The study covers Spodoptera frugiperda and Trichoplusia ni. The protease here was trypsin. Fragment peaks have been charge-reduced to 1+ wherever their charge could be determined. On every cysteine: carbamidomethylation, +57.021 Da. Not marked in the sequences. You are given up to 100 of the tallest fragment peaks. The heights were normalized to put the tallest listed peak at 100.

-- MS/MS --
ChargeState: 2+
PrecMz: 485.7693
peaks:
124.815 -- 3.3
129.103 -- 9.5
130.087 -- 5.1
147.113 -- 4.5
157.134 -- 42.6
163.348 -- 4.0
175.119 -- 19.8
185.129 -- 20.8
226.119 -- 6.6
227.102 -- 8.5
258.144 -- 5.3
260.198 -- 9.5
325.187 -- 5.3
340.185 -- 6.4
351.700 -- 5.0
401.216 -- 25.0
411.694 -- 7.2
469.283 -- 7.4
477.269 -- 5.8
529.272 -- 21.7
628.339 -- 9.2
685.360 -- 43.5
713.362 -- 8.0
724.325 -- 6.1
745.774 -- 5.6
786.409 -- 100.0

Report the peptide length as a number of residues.
The peptide has 9 residues.

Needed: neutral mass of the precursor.
Using (m/z − 1.00728) × 2, the mass is 969.524 Da.

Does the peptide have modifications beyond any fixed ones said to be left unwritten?
No.

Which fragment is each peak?
175.12  y(1) +R
401.22  y(3) +PE
529.27  y(4) +Q
628.34  y(5) +V
685.36  y(6) +G
786.41  y(7) +T
185.13  b(2) +AL
325.19  b(4)-H2O
157.13  a(2)
226.12  internal-QP
227.10  internal-PE
258.14  internal-TGV

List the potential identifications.
ALTGVQPER
Confidence: 99%
Could also be: none in contention

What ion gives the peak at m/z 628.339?
m/z 628.339 is labelled y(5), which refers to the last 5 residues (VQPER), charge 1+.

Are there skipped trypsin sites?
No missed sites.